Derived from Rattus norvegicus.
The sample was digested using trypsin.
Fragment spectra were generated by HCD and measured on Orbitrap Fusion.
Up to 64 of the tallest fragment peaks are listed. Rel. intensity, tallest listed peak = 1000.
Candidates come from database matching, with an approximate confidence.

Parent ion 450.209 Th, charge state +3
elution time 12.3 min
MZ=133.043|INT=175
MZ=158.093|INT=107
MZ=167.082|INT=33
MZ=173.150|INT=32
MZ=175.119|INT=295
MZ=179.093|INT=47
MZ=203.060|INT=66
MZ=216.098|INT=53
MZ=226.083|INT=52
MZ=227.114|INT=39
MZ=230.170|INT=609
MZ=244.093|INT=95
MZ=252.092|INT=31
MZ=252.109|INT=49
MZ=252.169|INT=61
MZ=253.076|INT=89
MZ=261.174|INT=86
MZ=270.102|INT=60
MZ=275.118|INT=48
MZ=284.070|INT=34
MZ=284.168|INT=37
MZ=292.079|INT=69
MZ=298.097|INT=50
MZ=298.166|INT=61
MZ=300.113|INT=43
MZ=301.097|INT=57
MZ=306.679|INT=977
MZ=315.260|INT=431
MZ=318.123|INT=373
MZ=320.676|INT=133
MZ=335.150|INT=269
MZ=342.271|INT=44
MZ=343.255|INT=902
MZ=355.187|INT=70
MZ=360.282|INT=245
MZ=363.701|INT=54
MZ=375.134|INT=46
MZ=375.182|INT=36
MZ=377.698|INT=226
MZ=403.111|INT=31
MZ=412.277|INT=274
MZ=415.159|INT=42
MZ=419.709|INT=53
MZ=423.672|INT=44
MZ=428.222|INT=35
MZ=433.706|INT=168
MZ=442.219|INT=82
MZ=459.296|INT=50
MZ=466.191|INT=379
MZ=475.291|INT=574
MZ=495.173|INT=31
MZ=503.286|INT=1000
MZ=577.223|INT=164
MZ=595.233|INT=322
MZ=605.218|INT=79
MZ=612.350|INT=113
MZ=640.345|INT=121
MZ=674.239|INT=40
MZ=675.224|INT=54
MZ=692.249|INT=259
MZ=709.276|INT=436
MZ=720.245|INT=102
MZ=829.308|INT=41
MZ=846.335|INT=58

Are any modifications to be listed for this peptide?
Yes. Present: a TMT 6/10/11-plex tag on the N-terminus, carbamidomethylation on C2 and carbamidomethylation on C7.

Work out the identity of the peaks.
175.12 -> y1 +R | 335.15 -> y2 +C[+57.0215] | 466.19 -> y3 +M | 595.23 -> y4 +E | 709.28 -> y5 +N | 846.34 -> y6 +H | 423.67 -> y6^2+ | 343.26 -> b1 +[+229.1629]-L | 503.29 -> b2 +C[+57.0215] | 640.35 -> b3 +H | 320.68 -> b3^2+ | 377.70 -> b4^2+ +N | 442.22 -> b5^2+ +E | 158.09 -> y1-NH3 | 318.12 -> y2-NH3 | 577.22 -> y4-H2O | 692.25 -> y5-NH3 | 829.31 -> y6-NH3 | 415.16 -> y6-NH3^2+ | 495.17 -> y7-NH3^2+ | 433.71 -> b5-NH3^2+ | 315.26 -> a1 | 475.29 -> a2 | 612.35 -> a3 | 216.10 -> internal NE-CO | 226.08 -> internal NE-H2O | 244.09 -> internal NE | 252.11 -> internal HN | 270.10 -> internal C[+57.0215]H-CO | 292.08 -> internal MC[+57.0215] | 298.10 -> internal C[+57.0215]H | 375.13 -> internal NEM | 133.04 -> immonium C(cam) | 230.17 -> cleaved tag

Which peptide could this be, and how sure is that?
- [+229.1629]-LC[+57.0215]HNEMC[+57.0215]R (99%)

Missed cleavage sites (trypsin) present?
Count: 0.

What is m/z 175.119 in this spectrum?
That's y1 at m/z 175.119, in other words the last residue (R), charge 1+.